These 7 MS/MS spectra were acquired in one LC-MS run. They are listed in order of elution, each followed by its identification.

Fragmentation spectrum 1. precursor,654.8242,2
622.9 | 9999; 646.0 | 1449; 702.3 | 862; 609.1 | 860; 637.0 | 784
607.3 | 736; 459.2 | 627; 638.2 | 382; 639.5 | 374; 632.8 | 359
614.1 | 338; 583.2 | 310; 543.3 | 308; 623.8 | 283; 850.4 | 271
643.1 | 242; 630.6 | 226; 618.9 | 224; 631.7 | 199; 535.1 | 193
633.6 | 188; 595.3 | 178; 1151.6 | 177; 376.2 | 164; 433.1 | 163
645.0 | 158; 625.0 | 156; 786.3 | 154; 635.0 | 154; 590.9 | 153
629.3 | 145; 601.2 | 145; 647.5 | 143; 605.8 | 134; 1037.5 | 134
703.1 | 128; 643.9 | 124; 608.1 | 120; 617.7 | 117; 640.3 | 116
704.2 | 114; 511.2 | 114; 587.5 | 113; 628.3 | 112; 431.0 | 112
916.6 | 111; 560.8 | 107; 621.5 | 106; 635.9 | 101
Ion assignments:
- precursor-H2O++, 646.0
- b4, 702.3
- y5, 607.3
- b2, 459.2
- y7, 850.4
Top hit: [TMT6plex]-NDQDTLM[Oxidation]AR
Posterior probability: 98%
Modifications: a TMT 6/10/11-plex tag on the N-terminus and oxidation on M7
Cleavages seen: 2 of 8
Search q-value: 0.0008

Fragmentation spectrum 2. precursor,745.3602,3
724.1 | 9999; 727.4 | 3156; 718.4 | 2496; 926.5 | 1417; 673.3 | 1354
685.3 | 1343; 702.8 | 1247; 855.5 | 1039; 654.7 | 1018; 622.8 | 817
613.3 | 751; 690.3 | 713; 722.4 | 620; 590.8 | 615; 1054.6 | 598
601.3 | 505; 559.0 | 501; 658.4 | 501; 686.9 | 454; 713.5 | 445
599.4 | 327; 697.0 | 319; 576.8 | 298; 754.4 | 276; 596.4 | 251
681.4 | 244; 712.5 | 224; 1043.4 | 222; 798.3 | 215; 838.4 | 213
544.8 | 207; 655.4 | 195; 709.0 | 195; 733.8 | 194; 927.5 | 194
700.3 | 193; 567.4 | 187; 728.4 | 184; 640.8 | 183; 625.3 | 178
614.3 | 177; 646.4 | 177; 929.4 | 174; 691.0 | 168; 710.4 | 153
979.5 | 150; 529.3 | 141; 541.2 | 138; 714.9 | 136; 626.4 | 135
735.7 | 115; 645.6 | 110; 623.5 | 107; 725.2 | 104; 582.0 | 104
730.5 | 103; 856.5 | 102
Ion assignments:
- y7, 727.4
- y10, 926.5
- y9, 855.5
- b8++, 654.7
- y6-NH3, 613.3
- b9++, 690.3
- b7++, 590.8
- y11, 1054.6
- b11++, 754.4
- y12++, 596.4
- b6, 1043.4
- y10 13C, 927.5
- y7 13C, 728.4
- y6-NH3 13C, 614.3
- y9 13C, 856.5
Top hit: [TMT6plex]-M[Oxidation]NYM[Oxidation]QNHQAGAPAPSLSR
Posterior probability: 99%
Modifications: a TMT 6/10/11-plex tag on the N-terminus, oxidation on M1 and oxidation on M4
Cleavages seen: 5 of 17
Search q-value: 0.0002

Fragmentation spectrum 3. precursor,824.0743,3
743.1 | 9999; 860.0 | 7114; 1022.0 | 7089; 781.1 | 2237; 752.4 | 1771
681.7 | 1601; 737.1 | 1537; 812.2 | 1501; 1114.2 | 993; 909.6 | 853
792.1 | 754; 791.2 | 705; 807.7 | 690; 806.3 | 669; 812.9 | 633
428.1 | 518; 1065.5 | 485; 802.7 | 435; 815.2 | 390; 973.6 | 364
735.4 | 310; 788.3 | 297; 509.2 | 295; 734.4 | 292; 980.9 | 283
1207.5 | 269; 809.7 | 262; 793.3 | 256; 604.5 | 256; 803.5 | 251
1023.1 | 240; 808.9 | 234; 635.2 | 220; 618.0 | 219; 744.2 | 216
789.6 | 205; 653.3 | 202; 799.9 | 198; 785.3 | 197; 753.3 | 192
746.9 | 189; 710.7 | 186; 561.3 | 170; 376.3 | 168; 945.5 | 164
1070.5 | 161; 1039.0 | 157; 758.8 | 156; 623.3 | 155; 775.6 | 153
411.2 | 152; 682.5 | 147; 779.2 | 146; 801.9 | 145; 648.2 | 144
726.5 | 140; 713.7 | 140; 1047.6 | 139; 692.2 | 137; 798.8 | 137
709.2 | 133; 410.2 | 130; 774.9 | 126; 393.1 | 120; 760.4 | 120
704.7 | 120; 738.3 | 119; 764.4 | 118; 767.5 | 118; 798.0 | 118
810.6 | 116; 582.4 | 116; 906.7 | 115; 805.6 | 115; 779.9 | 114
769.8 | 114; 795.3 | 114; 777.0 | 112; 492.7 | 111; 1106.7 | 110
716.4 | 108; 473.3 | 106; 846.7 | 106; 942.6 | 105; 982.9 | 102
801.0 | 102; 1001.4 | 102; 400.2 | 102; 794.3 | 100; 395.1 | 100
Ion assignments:
- y18+++, 743.1
- y13++, 860.0
- y16++, 1022.0
- y19+++, 781.1
- b7, 752.4
- y16+++, 681.7
- y18-H2O+++, 737.1
- y18++, 1114.2
- y14++, 909.6
- b15++, 792.1
- b4, 428.1
- y17++, 1065.5
- y15++, 973.6
- b7-H2O, 734.4
- b6-H2O, 635.2
- y9++, 618.0
- b6, 653.3
- b7 13C, 753.3
Top hit: [Acetyl]-SNPSPQVPEEEASTSVC[Carbamidomethyl]RPK[TMT6plex]
Posterior probability: 99%
Modifications: acetylation on the N-terminus, carbamidomethylation on C17 and a TMT 6/10/11-plex tag on K20
Cleavages seen: 9 of 19
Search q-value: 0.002

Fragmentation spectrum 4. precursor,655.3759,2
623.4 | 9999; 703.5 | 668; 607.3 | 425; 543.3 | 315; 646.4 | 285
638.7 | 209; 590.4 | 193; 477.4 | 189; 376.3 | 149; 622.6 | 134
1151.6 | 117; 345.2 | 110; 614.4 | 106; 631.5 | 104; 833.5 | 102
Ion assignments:
- y4, 703.5
- b3, 607.3
- precursor-H2O++, 646.4
- y3, 590.4
- y2, 477.4
- y1, 376.3
- b1, 345.2
- b5, 833.5
Top hit: [TMT6plex]-DM[Oxidation]DIITK[TMT6plex]
Posterior probability: 90%
Modifications: a TMT 6/10/11-plex tag on the N-terminus, oxidation on M2 and a TMT 6/10/11-plex tag on K7
Cleavages seen: 5 of 6
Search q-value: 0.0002

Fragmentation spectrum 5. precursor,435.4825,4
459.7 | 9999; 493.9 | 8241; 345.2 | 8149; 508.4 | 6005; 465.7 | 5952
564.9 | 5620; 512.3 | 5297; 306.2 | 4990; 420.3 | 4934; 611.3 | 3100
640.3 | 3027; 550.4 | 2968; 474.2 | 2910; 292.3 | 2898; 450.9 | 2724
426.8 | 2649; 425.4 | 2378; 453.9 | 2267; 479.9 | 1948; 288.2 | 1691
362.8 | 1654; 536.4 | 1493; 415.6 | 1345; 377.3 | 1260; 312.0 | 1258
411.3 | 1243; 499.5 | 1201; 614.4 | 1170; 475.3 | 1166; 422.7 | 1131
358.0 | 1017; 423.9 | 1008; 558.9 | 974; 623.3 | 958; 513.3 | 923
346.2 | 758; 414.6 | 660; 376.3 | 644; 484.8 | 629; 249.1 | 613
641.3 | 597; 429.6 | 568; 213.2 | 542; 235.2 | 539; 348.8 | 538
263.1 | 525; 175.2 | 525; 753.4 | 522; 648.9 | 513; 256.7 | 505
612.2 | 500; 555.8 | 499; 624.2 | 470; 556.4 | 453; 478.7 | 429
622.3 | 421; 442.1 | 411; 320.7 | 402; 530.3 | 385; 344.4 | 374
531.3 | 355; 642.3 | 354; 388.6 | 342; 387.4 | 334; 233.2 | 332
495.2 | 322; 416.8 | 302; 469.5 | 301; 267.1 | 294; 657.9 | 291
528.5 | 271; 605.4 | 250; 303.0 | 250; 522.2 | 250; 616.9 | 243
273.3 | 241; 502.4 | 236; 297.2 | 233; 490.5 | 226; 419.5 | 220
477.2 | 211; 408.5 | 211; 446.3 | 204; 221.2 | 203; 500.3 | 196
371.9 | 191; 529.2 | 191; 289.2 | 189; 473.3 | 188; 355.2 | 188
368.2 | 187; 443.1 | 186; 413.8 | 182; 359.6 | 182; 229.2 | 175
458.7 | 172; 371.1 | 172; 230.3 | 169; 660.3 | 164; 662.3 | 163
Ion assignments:
- b6++, 493.9
- b1, 345.2
- y8++, 508.4
- y11+++, 465.7
- y9++, 564.9
- y4, 512.3
- b3++, 306.2
- b5++, 420.3
- b3, 611.3
- y5, 640.3
- b7++, 550.4
- b2, 474.2
- y7++, 450.9
- y3, 425.4
- y2, 288.2
- b4++, 362.8
- y6++ or y9+++, 377.3
- b8++, 614.4
- b2 13C, 475.3
- y10+++, 422.7
- y4 13C, 513.3
- y5 13C, 641.3
- y1, 175.2
- y6, 753.4
- b3 13C, 612.2
- a2, 446.3
Top hit: [TMT6plex]-DEHLDFIQSHLR
Posterior probability: 99%
Modifications: a TMT 6/10/11-plex tag on the N-terminus
Cleavages seen: 11 of 11
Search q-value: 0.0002

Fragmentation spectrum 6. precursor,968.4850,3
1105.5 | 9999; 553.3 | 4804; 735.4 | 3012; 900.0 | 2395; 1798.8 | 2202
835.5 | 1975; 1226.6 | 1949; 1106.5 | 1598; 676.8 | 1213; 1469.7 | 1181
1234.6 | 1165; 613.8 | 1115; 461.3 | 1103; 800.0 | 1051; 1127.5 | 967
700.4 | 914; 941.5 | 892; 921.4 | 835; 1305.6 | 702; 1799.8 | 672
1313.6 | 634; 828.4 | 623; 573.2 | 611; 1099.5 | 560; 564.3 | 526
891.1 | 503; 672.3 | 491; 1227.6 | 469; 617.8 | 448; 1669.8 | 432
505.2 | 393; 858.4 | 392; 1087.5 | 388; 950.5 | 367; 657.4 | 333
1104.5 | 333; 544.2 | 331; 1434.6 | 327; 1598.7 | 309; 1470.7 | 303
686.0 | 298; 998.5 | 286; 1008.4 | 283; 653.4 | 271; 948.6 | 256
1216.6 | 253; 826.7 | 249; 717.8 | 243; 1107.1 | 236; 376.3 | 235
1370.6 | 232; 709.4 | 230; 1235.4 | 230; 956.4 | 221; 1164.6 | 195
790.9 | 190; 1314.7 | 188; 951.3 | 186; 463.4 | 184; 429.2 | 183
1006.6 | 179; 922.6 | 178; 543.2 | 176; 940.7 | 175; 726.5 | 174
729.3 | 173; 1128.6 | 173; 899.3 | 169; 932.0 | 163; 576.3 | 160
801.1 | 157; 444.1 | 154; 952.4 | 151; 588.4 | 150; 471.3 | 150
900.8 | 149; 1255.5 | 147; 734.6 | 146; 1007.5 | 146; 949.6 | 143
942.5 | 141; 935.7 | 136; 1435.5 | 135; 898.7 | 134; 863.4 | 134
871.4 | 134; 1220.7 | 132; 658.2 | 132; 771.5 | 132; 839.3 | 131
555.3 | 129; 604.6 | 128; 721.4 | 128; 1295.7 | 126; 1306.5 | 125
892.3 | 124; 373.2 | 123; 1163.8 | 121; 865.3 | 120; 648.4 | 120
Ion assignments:
- y8, 1105.5
- y8++, 553.3
- b13++, 735.4
- b16++, 900.0
- b16, 1798.8
- b15++, 835.5
- b10, 1226.6
- y8 13C, 1106.5
- b12-H2O++, 676.8
- b13, 1469.7
- y9, 1234.6
- b10++, 613.8
- y6++, 461.3
- b14++, 800.0
- b9, 1127.5
- b5, 700.4
- b7, 941.5
- y6, 921.4
- y10, 1305.6
- b16 13C, 1799.8
- b11, 1313.6
- b6, 828.4
- a4, 573.2
- b9++, 564.3
- b16-H2O++, 891.1
- b10 13C, 1227.6
- y9++, 617.8
- b15, 1669.8
- y2, 505.2
- y8-H2O, 1087.5
- b3, 544.2
- y11, 1434.6
- b14, 1598.7
- b13 13C, 1470.7
- b12++, 686.0
- b8, 998.5
- y7, 1008.4
- y10++, 653.4
- b17++, 948.6
- y9-H2O, 1216.6
- y11++, 717.8
- y1, 376.3
- b12, 1370.6
- y4, 709.4
- y9 13C, 1235.4
- b11 13C, 1314.7
- y6 13C, 922.6
- b9 13C, 1128.6
- b7 13C, 942.5
- y11 13C, 1435.5
- y10 13C, 1306.5
Top hit: [TMT6plex]-GEQGVQLGEVSGVEAEPSPDGM[Oxidation]EK[TMT6plex]
Posterior probability: 99%
Modifications: a TMT 6/10/11-plex tag on the N-terminus, oxidation on M22 and a TMT 6/10/11-plex tag on K24
Cleavages seen: 18 of 23
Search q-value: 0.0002

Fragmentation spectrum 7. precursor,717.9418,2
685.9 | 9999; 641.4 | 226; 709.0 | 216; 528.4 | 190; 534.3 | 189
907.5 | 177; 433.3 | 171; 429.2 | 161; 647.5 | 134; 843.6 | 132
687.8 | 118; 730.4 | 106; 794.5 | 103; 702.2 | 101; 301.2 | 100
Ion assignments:
- b4, 641.4
- precursor-H2O++, 709.0
- b3, 528.4
- y3, 534.3
- y2, 433.3
- b2, 429.2
- b1, 301.2
Top hit: [TMT6plex]-AQVLM[Oxidation]LTGK[TMT6plex]
Posterior probability: 90%
Modifications: a TMT 6/10/11-plex tag on the N-terminus, oxidation on M5 and a TMT 6/10/11-plex tag on K9
Cleavages seen: 6 of 8
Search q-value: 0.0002

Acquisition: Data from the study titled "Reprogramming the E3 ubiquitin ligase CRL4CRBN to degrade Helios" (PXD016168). The sample was prepared from Homo sapiens. The sample: run type: fraction series; strain: Jurkat; material: cells; health: T-cell acute lymphoblastic leukemia cell line; time: 4 hours; tmt channels: vehicle (DMSO) x3, ALV1 1 µM, ALV2 1 µM; fraction: 4. The protease used was trypsin. Mass spectrometer Orbitrap Fusion Lumos, fragmentation CID. Low-resolution MS/MS; allow 0.5 m/z on fragment masses.